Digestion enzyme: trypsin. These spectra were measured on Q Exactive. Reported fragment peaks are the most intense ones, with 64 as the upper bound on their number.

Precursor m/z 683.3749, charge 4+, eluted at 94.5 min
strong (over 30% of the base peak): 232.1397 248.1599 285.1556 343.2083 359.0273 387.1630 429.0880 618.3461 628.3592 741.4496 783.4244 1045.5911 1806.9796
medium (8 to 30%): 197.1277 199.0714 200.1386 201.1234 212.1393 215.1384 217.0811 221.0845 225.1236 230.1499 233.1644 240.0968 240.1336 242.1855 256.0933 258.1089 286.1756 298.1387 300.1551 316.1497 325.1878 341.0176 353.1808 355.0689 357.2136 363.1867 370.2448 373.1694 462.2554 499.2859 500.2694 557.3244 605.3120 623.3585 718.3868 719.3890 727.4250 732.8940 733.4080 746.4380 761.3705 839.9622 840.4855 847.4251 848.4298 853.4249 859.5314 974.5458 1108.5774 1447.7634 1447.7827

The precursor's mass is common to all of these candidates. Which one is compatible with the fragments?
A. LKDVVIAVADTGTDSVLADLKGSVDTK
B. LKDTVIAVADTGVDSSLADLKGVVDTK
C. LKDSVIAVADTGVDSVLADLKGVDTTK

Choice B, LKDTVIAVADTGVDSSLADLKGVVDTK. Matched ions (b and y): 8 for A, 14 for B and 4 for C.

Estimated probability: 99%
Peak labels: y2 at 248.1599 | y3 at 363.1867 | y4 at 462.2554 | y6 at 618.3461 | y7 at 746.4380 | y8 at 859.5314 | y9 at 974.5458 | y10 at 1045.5911 | y12 2+ at 623.3585 | y14 at 1447.7634 | b2 at 242.1855 | b3 at 357.2136 | b5 at 557.3244 | b7 at 741.4496 | y2-H2O at 230.1499 | int(DTV-H2O) at 298.1387 | int(DTV) at 316.1497 | int(DTGV) at 373.1694
Further peaks fit a co-eluting peptide: ELGALTVGVVTRPFTFEGR, 3+, precursor 683.71. Ions: y2 at 232.1397 | b3 at 300.1551 | b9 at 840.4855 | y7 at 853.4249 | y17 at 1806.9796